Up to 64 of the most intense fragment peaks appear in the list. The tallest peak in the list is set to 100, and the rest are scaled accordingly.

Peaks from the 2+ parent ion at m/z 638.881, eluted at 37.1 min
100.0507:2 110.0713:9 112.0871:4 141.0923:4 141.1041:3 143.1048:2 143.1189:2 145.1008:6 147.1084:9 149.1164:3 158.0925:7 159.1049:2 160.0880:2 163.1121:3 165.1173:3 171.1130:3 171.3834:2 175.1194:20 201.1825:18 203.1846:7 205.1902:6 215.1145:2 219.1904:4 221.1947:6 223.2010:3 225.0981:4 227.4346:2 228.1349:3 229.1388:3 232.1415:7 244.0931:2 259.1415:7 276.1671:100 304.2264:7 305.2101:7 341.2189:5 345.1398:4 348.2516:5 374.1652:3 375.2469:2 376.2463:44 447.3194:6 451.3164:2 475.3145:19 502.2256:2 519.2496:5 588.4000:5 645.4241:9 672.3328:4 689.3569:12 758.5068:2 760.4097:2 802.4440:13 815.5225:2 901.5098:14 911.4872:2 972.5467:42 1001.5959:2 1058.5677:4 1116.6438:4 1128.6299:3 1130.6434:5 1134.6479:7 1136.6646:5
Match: (+304.21)-AVLGIGADTR (99%)
Molecular formula: C48[13C]7H97N16[15N]O17; Monoisotopic mass: 1275.7454 Da; Bond coverage: 8 of 9; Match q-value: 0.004; Measured neutral mass: 1275.747 Da; Specificity: one end was not made by the enzyme
Ions assigned: Imm-R-NH3 = 112.09, internal LG-CO = 143.12, y1-NH3+ = 158.09, internal LG = 171.11, y1+ = 175.12, internal GIG = 228.13, internal GAD = 244.09, y2-NH3+ = 259.14, y2+ = 276.17, tag ion = 305.21, internal LGIG = 341.22, internal GADT = 345.14, a1+ = 348.25, y3-NH3+ = 374.17, b1+ = 376.25, a2+ = 447.32, b2+ = 475.31, y5-NH3+ = 502.23, y5+ = 519.25, b3+ = 588.40, b4+ = 645.42, y7-NH3+ = 672.33, y7+ = 689.36, b5+ = 758.51, y8+ = 802.44, b6+ = 815.52, y9+ = 901.51, b8+ = 1001.60

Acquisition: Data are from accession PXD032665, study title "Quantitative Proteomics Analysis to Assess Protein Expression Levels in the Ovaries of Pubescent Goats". Derived from Capra hircus. Recorded for this sample: strain: Anhui white goat; material: ovary; itraq mix: prepubertal and pubertal ovaries. Protease used: trypsin. Tandem mass spectra were obtained on Q Exactive HF.